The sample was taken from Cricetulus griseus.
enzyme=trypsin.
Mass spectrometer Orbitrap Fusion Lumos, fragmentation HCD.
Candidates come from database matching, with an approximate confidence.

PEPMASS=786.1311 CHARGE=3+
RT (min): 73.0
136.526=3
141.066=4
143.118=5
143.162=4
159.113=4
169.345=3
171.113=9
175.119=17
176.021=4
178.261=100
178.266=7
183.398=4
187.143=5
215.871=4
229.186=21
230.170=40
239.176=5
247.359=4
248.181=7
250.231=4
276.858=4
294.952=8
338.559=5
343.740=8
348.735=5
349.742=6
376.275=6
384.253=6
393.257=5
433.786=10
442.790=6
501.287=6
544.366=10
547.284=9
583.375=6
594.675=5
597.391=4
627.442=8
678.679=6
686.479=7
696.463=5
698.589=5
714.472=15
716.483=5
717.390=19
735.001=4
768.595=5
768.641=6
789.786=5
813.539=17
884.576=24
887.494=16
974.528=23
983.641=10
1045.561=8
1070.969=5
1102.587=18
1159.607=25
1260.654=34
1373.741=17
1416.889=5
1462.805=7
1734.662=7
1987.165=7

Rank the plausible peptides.
SVK(+229.16)GLVAVITGGASGLGLATAER
Confidence: very high

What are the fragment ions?
230.170  intact tag
1260.654  y14
1159.607  y13
884.576  b7
974.528  y10
717.390  y7
1102.587  y12
175.119  y1
813.539  b6
1373.741  y15
887.494  y9
714.472  b5
433.786  b7-H2O^2
544.366  b3
983.641  b8
171.113  internal-GL
547.284  y5
627.442  internal-VK(+229.16)GL
1045.561  y11
686.479  a5
442.790  b7^2
583.375  b4-H2O
696.463  b5-H2O
348.735  b5-H2O^2
143.118  internal-GL-CO
159.113  a2

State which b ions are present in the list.
b3, b5, b6, b7 and b8.

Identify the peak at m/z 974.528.
m/z: 974.528 | Ion: y10 | Description: the last 10 residues (SGLGLATAER), charge 1+

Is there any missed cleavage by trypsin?
1 in total, after K3.